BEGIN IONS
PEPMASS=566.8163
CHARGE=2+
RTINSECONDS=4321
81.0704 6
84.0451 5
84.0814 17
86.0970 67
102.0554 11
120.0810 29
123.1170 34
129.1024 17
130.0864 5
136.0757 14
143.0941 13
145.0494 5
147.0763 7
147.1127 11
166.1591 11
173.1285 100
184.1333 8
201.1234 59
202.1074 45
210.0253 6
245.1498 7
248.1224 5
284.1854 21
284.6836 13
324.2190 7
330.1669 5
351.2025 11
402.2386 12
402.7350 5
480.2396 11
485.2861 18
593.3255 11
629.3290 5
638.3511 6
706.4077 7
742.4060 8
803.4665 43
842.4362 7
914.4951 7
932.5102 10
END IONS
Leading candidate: SLEPLLEGFK
Match probability: 0.99
Not ruled out: n/a
Cleavages seen: 7 of 9 | Protein match: Elongation factor 3 (Esi_0003_0273, D7FW62) | Protein positions: 43-52 | Taxon: Ectocarpus siliculosus | Precursor neutral mass: 1131.618 Da | Order not shown by the fragments: S1-L2, G8-F9
Assignments: 84.05 imm E-H2O | 84.08 imm K-NH3 | 86.10 imm L/I | 102.06 imm E | 120.08 imm F | 129.10 y1-H2O | 130.09 y1-NH3 | 147.11 y1 | 173.13 a2 | 201.12 b2 | 330.17 b3 | 351.20 y3 | 402.24 y7^2 | 480.24 y4 | 593.33 y5 | 706.41 y6 | 803.47 y7 | 914.50 y8-H2O | 932.51 y8

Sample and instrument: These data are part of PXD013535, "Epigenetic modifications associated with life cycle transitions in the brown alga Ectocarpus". The biological material was derived from Ectocarpus siliculosus. Experimental condition: strain: Ec32; material: histones from isolated nuclei; extract: acid-extracted histones, SDS-PAGE gel band, protease digest. The digesting enzyme was trypsin. The peptide ions were fragmented by HCD; the mass spectrometer was Q Exactive HF-X.